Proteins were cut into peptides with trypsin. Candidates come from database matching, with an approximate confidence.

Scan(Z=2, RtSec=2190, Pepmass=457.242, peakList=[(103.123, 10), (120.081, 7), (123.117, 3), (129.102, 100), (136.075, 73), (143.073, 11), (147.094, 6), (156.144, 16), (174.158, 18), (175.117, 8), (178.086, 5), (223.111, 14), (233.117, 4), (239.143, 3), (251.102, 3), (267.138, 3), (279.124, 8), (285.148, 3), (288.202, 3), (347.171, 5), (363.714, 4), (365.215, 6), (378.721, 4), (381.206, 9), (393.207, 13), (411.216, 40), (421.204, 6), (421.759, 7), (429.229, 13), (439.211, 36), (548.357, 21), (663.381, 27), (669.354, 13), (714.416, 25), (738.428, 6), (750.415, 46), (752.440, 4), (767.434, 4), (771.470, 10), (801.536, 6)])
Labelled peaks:
- y1+, 175.117
- y2+, 288.202
- y4+, 548.357
- y5+, 663.381
- y6+, 750.415
- b2+, 251.102
- imm F, 120.081
- imm Y, 136.075
What it could be:
* YSDFLLR	low
* YSDFILR	low